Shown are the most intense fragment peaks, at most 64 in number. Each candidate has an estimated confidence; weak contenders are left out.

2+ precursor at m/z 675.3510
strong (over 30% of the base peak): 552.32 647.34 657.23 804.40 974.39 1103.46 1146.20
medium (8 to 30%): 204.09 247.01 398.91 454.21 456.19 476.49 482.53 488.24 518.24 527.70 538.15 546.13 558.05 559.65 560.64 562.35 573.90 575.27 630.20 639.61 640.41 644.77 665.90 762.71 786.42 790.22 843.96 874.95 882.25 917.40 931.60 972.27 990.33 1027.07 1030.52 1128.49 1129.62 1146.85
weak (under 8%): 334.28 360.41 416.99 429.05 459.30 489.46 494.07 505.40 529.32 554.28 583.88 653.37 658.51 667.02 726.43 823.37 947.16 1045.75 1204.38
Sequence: FVEGIEDTVGVGK (confident, 99%)
Elemental formula: C60H96N14O21 | Precursor mass error: +0.0 ppm | Intensity explained: 50% | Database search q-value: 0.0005 | Order taken from the database: F1-V2, E6-D7, G10-V11, G12-K13
Assignments:
204.09 → y2
459.30 → y5
804.40 → y8
917.40 → y9
974.39 → y10
1103.46 → y11
552.32 → y11^2
247.01 → b2
546.13 → b5
790.22 → b7
990.33 → b9
1146.20 → b11
657.23 → b6-H2O
972.27 → b9-H2O
1128.49 → b11-H2O
518.24 → a5
1129.62 → b11-H2O+i

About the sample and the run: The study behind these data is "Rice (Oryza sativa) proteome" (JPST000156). Sample organism: Oryza sativa. The sample: material: undifferentiated cultured cells; extract: tryptic digest; fraction: SCX fraction 2. Cleaved with trypsin. Mass spectrometer used: LTQ Orbitrap. Fragments were measured at unit resolution, so match them within 0.5 m/z.